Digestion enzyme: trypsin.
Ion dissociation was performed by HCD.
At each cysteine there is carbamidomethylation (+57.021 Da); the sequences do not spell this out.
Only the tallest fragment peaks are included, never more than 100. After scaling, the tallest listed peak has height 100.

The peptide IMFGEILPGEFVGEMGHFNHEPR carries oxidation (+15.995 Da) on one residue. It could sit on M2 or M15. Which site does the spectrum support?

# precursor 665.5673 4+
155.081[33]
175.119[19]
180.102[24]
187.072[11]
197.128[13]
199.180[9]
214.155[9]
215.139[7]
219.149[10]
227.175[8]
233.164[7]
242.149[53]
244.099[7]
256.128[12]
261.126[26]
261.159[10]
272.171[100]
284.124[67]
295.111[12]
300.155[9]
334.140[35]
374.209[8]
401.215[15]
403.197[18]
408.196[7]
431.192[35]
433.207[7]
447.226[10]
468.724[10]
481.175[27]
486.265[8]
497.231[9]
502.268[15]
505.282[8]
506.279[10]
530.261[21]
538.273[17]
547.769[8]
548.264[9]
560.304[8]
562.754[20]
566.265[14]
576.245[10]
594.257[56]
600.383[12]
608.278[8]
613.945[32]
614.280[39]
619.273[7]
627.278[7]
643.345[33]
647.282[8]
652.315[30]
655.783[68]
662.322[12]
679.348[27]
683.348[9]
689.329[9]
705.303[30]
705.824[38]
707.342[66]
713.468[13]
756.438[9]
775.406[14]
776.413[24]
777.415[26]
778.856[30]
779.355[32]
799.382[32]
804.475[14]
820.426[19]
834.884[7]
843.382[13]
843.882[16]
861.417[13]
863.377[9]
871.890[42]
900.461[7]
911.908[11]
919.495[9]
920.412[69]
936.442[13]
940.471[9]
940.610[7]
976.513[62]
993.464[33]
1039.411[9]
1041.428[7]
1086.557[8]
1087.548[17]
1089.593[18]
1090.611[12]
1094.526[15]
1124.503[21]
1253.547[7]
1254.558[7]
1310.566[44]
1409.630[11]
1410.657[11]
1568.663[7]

So it is M2: IM[+15.9949]FGEILPGEFVGEMGHFNHEPR. The ions y11++ at 655.783, b6 at 707.342 and y16++ at 920.412 fit M2 and not M15.

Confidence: near certain
Assigned peaks:
m/z 155.081: int(PG)
m/z 175.119: y1
m/z 187.072: int(GE)
m/z 197.128: b2-CH4SO
m/z 199.180: int(IL-CO)
m/z 227.175: int(IL)
m/z 261.126: b2
m/z 272.171: y2
m/z 284.124: int(PGE)
m/z 295.111: int(M[+15.9949]F)
m/z 300.155: int(GEI)
m/z 334.140: int(FGE)
m/z 401.215: y3
m/z 408.196: b3
m/z 431.192: int(PGEF)
m/z 433.207: int(GEFV)
m/z 447.226: int(FGEI)
m/z 468.724: y7++
m/z 481.175: int(M[+15.9949]FGE)
m/z 497.231: y8++
m/z 530.261: b5-CH4SO
m/z 538.273: y4
m/z 562.754: y9++
m/z 566.265: a5
m/z 576.245: b5-H2O
m/z 594.257: b5
m/z 613.945: y16+++
m/z 614.280: y16+++ 13C
m/z 627.278: y10++
m/z 643.345: b6-CH4SO
m/z 652.315: y5
m/z 655.783: y11++
m/z 679.348: a6
m/z 689.329: y18+++
m/z 707.342: b6
m/z 778.856: y13++
m/z 779.355: y13++ 13C
m/z 799.382: y6
m/z 820.426: b7
m/z 843.382: y14++
m/z 843.882: y14++ 13C
m/z 863.377: y15-NH3++
m/z 871.890: y15++
m/z 911.908: y16-NH3++
m/z 920.412: y16++
m/z 936.442: y7
m/z 993.464: y8
m/z 1124.503: y9
m/z 1253.547: y10
m/z 1254.558: y10 13C
m/z 1310.566: y11
m/z 1409.630: y12